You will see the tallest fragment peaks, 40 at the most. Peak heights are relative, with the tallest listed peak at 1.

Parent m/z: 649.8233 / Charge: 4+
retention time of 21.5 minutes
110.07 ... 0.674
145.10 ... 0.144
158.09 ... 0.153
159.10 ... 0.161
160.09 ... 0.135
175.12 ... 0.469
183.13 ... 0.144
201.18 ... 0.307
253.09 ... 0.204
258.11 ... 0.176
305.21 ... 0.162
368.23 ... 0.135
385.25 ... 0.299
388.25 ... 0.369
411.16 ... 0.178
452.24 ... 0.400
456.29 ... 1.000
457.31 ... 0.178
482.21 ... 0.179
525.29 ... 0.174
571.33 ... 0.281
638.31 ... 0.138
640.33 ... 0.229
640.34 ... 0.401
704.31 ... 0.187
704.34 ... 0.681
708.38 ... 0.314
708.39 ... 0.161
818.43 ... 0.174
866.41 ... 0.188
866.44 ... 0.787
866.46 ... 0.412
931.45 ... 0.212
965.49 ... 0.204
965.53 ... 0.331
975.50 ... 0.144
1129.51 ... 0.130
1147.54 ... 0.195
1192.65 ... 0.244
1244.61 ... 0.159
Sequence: (itraq8)-M(ox)HDLNTDQENLVGTHDAPIR [99%]
Molecular formula: C101[13C]7H174N33[15N]O38S | Theoretical neutral mass: 2595.2654 Da | Share of listed intensity explained: 62% | Backbone bonds with an ion: 12 of 19 | Protein match: BUB3 mitotic checkpoint protein (BUB3, A0ABI7X8U4) | Protein positions: 163-182 | Organism: Felis catus | Residues the ladder does not order: H2-D3, L4-N5, T6-D7, Q8-E9, N10-L11, G13-T14, P18-I19
Labelled peaks: 456.29: y4; 866.44: y8; 704.34: b3; 110.07: immonium H; 175.12: y1; 640.34: b3-CH4SO; 452.24: b1; 965.53: y9; 708.38: y6; 385.25: y3; 571.33: y5; 1192.65: y11; 931.45: b5; 1147.54: b7; 411.16: internal-GTHD; 258.11: internal-QE; 368.23: y3-NH3; 1129.51: b7-H2O

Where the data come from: The biological material was derived from Felis catus. Sample conditions: time: 7 days post-infection. The digest was prepared with trypsin. These spectra were measured on TripleTOF 5600.